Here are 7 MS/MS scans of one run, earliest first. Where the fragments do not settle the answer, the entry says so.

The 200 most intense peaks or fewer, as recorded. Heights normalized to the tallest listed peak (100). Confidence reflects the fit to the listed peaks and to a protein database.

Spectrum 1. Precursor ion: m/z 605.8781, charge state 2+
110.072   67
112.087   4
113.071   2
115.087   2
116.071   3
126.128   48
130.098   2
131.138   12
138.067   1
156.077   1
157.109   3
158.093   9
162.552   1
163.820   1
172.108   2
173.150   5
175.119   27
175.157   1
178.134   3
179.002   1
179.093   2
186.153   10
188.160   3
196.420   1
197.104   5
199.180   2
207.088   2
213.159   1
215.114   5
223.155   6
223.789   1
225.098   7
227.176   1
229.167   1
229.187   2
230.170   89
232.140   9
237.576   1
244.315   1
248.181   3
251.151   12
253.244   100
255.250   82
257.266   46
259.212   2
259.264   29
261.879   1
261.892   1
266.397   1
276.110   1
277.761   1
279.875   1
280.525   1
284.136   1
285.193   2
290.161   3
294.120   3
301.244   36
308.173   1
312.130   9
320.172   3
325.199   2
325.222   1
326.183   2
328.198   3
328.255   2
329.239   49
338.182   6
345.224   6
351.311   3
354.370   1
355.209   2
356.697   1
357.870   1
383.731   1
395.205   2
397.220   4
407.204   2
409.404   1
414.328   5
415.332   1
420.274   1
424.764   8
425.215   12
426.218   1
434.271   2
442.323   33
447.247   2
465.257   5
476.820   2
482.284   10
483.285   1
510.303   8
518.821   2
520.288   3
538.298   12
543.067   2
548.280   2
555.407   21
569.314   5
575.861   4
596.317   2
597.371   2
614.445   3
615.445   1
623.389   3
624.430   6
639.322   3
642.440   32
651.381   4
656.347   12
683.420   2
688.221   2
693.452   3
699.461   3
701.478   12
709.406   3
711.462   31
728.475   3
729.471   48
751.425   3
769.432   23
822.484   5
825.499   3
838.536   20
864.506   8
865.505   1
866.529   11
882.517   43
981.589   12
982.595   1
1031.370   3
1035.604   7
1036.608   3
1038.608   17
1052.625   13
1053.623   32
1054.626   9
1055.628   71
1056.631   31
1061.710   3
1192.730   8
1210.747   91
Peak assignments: y1 175.119 | y2 232.140 | y3 345.224 | y4 482.284 | y5 569.314 | y6 656.347 | y7 769.432 | y8 882.517 | b1 329.239 | b2 442.323 | b3 555.407 | b4 642.440 | b5 729.471 | b6 866.529 | b8^2 518.821 | y1-H2O 157.109 | y1-NH3 158.093 | y2-NH3 215.114 | y3-NH3 328.198 | y4-NH3 465.257 | y6-NH3 639.322 | y7-H2O 751.425 | y8-H2O 864.506 | b4-H2O 624.430 | b5-H2O 711.462 | b6-H2O^2 424.764 | a1 301.244 | a2 414.328 | a4 614.445 | a5 701.478 | a6 838.536 | precursor 1210.747 | internal-SSH-H2O 294.120 | internal-HLG 308.173 | internal-SSH 312.130 | internal-SHL-H2O 320.172 | internal-SHL 338.182 | internal-SHLG 395.205 | internal-LSSH 425.215 | Imm-H 110.072 | Imm-R-NH3 112.087 | tag ion 230.170 | reporter 126.128 | reporter 131.138 | a2 iso1 415.332 | internal-LSSH iso1 426.218 | y4 iso1 483.285 | a4 iso1 615.445 | y8-H2O iso1 865.505
Hits:
  (tmt)-VILSSHLGR (0.99)

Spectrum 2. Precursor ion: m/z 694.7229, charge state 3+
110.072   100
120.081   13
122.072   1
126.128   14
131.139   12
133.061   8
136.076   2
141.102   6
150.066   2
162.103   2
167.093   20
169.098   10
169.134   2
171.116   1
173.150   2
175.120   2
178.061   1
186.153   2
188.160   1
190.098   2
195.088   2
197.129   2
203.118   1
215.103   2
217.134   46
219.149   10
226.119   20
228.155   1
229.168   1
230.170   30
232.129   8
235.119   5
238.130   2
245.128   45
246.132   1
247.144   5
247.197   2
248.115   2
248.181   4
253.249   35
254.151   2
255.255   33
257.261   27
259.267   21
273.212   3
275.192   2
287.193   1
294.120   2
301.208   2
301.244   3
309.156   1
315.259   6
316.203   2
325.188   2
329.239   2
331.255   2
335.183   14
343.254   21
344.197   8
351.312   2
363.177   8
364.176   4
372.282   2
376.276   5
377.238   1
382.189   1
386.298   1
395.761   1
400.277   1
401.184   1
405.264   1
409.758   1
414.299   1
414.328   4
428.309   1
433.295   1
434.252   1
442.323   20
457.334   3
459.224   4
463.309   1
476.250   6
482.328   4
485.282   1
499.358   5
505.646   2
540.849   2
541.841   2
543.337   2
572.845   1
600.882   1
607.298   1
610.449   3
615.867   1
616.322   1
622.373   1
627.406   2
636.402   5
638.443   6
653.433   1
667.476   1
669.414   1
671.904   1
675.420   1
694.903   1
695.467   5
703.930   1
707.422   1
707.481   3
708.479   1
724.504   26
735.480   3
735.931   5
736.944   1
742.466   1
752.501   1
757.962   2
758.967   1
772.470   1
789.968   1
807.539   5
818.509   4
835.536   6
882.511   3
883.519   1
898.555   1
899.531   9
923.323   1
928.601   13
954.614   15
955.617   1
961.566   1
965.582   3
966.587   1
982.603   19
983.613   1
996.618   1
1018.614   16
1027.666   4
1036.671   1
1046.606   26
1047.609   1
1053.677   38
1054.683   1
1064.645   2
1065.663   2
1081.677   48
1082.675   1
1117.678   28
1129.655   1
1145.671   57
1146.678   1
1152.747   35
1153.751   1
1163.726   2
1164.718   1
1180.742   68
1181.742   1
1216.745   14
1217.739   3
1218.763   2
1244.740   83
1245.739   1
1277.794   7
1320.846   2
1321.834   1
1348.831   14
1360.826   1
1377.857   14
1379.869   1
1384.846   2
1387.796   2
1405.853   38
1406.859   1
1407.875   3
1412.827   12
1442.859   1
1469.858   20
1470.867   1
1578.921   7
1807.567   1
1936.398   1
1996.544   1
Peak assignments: y1 133.061 | y2 232.129 | y4 476.250 | b1 343.254 | b2 499.358 | b4 653.433 | b5 752.501 | b6 899.531 | b7 1046.606 | b8 1145.671 | b9 1244.740 | b11 1412.827 | b12 1469.858 | y2-NH3 215.103 | y4-NH3 459.224 | b2-NH3 482.328 | b4-NH3 636.402 | b6-CH4SO 835.536 | b6-NH3 882.511 | b7-CH4SO 982.603 | b8-CH4SO 1081.677 | b9-CH4SO 1180.742 | b10-CH4SO 1277.794 | b11-CH4SO 1348.831 | b12-CH4SO 1405.853 | a1 315.259 | a5 724.504 | a7 1018.614 | a8 1117.678 | a9 1216.745 | internal-PAG 226.119 | internal-PGV 254.151 | internal-VPAG 325.188 | internal-PFV 344.197 | internal-PAGH 363.177 | internal-HPF 382.189 | internal-PGVM(ox) 401.184 | internal-PAGHPF 607.298 | Imm-H 110.072 | Imm-F 120.081 | tag ion 230.170 | reporter 126.128 | reporter 131.139 | b6-NH3 iso1 883.519 | b7-CH4SO iso1 983.613 | b7 iso1 1047.609 | b8-CH4SO iso1 1082.675 | b8 iso1 1146.678 | b9-CH4SO iso1 1181.742 | a9 iso1 1217.739 | b9 iso1 1245.739 | b12-CH4SO iso1 1406.859 | b12 iso1 1470.867
Hits:
  (tmt)-LRPGVM(ox)FVVPAGHPFVN (0.85)
  (tmt)-LRP(ox)GVMFVVPAGHPFVN (0.10)

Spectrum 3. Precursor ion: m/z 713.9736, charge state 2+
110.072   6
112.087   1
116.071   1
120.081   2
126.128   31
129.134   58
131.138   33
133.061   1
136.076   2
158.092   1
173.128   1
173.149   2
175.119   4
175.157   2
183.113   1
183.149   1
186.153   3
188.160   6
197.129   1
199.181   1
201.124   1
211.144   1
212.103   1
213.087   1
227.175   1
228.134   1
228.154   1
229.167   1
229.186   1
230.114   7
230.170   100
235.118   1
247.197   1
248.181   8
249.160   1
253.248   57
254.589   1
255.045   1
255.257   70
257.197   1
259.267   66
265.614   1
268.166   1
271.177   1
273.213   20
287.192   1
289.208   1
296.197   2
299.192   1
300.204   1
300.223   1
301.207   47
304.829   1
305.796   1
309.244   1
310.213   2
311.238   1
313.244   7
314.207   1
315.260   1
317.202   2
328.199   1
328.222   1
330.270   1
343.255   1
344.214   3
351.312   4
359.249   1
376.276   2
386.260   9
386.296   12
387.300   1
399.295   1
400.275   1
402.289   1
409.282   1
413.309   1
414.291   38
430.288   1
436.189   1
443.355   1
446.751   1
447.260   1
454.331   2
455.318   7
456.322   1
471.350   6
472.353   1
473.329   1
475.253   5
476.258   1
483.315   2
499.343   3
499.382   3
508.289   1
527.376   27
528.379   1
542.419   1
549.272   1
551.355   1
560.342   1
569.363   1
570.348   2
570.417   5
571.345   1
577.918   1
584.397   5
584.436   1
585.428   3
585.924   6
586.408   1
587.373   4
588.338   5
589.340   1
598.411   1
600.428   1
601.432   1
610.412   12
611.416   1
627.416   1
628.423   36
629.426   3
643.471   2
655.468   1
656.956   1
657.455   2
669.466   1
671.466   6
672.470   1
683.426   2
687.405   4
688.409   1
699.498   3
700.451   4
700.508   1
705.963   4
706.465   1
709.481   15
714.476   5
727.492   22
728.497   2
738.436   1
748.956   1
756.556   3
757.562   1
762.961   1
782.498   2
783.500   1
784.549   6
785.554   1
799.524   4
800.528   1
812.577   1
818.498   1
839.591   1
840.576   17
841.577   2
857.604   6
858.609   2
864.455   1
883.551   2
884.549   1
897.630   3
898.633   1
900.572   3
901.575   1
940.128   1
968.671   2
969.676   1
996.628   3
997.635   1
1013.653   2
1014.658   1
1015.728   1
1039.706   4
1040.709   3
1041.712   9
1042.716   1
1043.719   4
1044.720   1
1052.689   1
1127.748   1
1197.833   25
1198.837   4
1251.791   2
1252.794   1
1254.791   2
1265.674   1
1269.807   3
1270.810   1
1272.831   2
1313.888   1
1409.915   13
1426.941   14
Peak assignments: y1 133.061 | y2 230.114 | y3 587.373 | y4 700.451 | y5 799.524 | y6 900.572 | y7 1013.653 | b1 301.207 | b2 414.291 | b3 527.376 | b4 628.423 | b5 727.492 | b6 840.576 | b7 1197.833 | y2-H2O 212.103 | y2-NH3 213.087 | y3-H2O 569.363 | y3-NH3 570.348 | y4-NH3 683.426 | y5-NH3 782.498 | y6-NH3 883.551 | y7-NH3 996.628 | b4-H2O 610.412 | b5-H2O 709.481 | a1 273.213 | a2 386.296 | a3 499.382 | a4 600.428 | a5 699.498 | a6 812.577 | precursor 1426.941 | internal-LTV-H2O 296.197 | internal-ILT-H2O 310.213 | internal-LTV 314.207 | internal-ILT 328.222 | internal-VLK(tmt) 570.417 | internal-TVLK(tmt) 671.466 | tag ion 230.170 | reporter 126.128 | reporter 129.134 | reporter 131.138 | a2 iso1 387.300 | b3 iso1 528.379 | b4-H2O iso1 611.416 | b4 iso1 629.426 | internal-TVLK(tmt) iso1 672.470 | b5 iso1 728.497 | y5-NH3 iso1 783.500 | y5 iso1 800.528 | b6 iso1 841.577 | y6-NH3 iso1 884.549 | y6 iso1 901.575 | y7-NH3 iso1 997.635 | y7 iso1 1014.658 | b7 iso1 1198.837
Hits:
  (tmt)-AILTVLK(tmt)PN (0.99)

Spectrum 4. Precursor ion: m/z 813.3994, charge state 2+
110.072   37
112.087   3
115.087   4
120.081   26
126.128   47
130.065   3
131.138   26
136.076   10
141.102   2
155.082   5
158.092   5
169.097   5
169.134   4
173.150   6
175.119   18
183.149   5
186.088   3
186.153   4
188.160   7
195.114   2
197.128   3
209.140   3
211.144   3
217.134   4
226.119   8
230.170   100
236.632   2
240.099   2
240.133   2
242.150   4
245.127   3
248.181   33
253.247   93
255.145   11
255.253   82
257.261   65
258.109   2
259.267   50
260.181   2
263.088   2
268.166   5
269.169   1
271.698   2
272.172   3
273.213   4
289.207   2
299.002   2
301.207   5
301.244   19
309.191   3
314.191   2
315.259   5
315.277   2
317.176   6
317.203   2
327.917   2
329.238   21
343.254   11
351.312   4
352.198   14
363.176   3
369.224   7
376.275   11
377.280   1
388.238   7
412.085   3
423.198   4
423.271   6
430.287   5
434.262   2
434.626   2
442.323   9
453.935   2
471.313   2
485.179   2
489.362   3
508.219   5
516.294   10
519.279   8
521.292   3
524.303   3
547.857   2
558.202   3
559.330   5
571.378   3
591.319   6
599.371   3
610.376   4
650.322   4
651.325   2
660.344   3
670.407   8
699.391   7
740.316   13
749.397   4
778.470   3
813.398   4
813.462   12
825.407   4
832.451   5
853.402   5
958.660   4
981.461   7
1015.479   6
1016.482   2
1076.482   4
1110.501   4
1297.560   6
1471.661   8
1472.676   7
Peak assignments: y1 175.119 | y2 272.172 | y3 369.224 | y4 516.294 | y10 1297.560 | b1 329.238 | b2 442.323 | b3 591.319 | b4 740.316 | b5 853.402 | b6 981.461 | b7 1110.501 | y1-NH3 158.092 | y2-NH3 255.145 | y3-NH3 352.198 | a1 301.244 | a5 825.407 | precursor^2 813.398 | Imm-R-NH3 112.087 | Imm-F 120.081 | tag ion 230.170 | reporter 126.128 | reporter 131.138
Hits:
  [+229.1629]-VIC[+45.9877]C[+45.9877]LQEFPPR (0.90)

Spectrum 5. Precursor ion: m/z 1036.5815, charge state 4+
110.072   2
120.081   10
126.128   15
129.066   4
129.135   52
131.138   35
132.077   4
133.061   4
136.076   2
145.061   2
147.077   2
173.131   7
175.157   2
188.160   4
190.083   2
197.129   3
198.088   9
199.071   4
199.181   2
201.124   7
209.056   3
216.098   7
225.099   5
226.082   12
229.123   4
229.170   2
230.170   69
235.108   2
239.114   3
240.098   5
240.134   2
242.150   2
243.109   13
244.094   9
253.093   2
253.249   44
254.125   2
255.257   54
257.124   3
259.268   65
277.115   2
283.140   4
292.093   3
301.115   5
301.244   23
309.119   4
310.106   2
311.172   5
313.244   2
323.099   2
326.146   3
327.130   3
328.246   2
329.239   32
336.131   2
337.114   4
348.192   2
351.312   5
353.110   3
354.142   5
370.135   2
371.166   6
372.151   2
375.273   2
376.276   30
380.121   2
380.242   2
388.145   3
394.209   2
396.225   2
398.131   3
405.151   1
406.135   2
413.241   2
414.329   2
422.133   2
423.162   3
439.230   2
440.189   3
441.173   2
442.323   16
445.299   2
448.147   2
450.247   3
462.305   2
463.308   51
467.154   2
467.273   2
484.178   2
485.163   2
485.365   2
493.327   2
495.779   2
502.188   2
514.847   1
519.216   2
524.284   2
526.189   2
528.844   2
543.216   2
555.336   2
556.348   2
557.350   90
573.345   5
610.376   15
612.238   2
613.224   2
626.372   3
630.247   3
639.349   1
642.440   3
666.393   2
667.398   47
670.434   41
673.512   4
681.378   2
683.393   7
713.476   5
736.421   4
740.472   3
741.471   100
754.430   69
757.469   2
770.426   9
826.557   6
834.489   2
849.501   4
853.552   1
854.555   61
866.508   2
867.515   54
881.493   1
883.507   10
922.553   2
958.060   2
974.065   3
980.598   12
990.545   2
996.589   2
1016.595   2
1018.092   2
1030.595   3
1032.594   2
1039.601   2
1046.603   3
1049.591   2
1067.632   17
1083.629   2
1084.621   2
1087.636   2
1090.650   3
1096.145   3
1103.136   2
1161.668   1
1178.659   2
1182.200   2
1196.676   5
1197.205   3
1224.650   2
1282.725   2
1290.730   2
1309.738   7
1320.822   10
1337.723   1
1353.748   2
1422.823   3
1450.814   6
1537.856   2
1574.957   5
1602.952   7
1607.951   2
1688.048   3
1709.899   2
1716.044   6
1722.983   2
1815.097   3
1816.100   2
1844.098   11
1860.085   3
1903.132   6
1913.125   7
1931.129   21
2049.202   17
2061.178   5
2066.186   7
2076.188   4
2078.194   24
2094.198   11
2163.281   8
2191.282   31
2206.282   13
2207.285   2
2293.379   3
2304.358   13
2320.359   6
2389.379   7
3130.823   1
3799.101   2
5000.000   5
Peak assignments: no assignments
Hits: none found

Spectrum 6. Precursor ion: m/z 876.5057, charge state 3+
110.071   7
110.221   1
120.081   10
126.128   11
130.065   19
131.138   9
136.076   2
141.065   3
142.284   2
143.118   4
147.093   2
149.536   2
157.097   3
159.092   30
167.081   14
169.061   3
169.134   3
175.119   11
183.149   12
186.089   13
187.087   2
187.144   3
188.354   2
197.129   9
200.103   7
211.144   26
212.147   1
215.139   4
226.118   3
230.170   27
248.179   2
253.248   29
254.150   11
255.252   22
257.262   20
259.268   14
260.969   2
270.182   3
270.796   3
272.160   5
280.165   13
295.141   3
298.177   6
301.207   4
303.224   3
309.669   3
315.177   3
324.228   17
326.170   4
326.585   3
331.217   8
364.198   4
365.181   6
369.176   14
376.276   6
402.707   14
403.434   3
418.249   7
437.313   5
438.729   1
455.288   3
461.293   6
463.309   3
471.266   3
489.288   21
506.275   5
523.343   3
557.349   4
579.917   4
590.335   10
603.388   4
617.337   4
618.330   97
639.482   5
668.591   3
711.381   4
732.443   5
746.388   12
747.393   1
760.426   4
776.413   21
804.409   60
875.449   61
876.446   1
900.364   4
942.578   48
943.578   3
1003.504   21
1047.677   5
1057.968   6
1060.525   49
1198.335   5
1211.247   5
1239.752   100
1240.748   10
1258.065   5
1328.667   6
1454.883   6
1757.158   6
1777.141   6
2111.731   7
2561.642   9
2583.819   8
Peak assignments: y1 175.119 | y4 506.275 | y6 732.443 | y8 942.578 | y11 1239.752 | b1 331.217 | b2 418.249 | b3 489.288 | b4 618.330 | b5 804.409 | b7 1003.504 | b8 1060.525 | a1 303.224 | a3 461.293 | a4 590.335 | a5 776.413 | internal-LP-CO 183.149 | internal-QG 186.089 | internal-LT-CO 187.144 | internal-LT-H2O 197.129 | internal-AQ 200.103 | internal-LP 211.144 | internal-LT 215.139 | internal-GLT-H2O 254.150 | internal-GLT 272.160 | internal-LPS-H2O 280.165 | internal-LPS 298.177 | internal-IPL 324.228 | internal-IPLI 437.313 | Imm-W 159.092 | tag ion 230.170 | reporter 126.128 | reporter 131.138 | internal-LP iso1 212.147 | y8 iso1 943.578 | y11 iso1 1240.748
Hits:
  (tmt)-TSAEWAQGLTLPSIPLILSMLR via the M+1 peak (0.99)

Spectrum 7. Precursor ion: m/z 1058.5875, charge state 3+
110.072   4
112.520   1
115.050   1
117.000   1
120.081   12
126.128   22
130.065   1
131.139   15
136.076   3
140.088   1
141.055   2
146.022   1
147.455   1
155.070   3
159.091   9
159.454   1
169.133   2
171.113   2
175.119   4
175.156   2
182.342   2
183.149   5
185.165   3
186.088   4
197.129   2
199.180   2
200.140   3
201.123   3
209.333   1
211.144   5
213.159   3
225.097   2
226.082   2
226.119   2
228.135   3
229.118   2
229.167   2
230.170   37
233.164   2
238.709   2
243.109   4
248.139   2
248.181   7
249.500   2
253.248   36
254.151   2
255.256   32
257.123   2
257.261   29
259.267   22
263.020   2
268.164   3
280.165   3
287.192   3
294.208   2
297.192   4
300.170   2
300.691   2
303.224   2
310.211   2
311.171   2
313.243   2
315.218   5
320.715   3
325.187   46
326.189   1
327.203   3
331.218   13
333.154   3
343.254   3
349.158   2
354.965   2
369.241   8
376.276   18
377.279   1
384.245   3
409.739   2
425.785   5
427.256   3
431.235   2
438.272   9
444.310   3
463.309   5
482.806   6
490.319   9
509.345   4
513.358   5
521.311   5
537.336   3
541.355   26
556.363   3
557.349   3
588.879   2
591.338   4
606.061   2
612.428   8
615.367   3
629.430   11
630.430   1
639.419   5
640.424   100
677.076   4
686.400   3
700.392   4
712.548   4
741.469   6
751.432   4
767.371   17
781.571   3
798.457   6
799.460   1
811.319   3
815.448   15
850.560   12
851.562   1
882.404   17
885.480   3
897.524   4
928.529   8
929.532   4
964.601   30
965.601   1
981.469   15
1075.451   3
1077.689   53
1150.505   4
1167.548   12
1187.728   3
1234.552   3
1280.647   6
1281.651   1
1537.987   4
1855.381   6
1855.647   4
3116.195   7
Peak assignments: y1 376.276 | y2 490.319 | y4 767.371 | y5 882.404 | y6 981.469 | y7 1167.548 | b1 331.218 | b3 541.355 | b4 640.424 | b6 850.560 | b7 964.601 | b8 1077.689 | a1 303.224 | a3 513.358 | a4 612.428 | internal-GG 115.050 | internal-VP-CO 169.133 | internal-LG 171.113 | internal-PL-CO 183.149 | internal-LV-CO 185.165 | internal-GQ 186.088 | internal-VP 197.129 | internal-LN-CO 200.140 | internal-DL-CO 201.123 | internal-PL 211.144 | internal-LV 213.159 | internal-LN 228.135 | internal-DL 229.118 | internal-QN 243.109 | internal-LW 300.170 | internal-PLV 310.211 | internal-PLN 325.187 | internal-NLV 327.203 | internal-GQF 333.154 | internal-LVVD 427.256 | internal-PLNL 438.272 | internal-PLNLV 537.336 | Imm-F 120.081 | Imm-W 159.091 | tag ion 230.170 | reporter 126.128 | reporter 131.139 | internal-PLN iso1 326.189 | y1 iso1 377.279 | b6 iso1 851.562 | b7 iso1 965.601
Hits:
  [+229.1629]-TPLVPLNLVVDLGGQFLWVDC[+45.9877]QNK[+229.1629] via the M+1 peak (0.90)

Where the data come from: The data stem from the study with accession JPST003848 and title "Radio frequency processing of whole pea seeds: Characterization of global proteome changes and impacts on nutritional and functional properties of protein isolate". The sample was sourced from Lathyrus oleraceus subsp. oleraceus. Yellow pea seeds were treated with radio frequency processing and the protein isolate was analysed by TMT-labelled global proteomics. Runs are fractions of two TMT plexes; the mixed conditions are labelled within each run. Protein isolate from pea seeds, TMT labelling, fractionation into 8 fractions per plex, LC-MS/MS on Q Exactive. The sample: material: seed protein isolate. Enzyme used for proteolysis: trypsin. The peptides were measured on Q Exactive.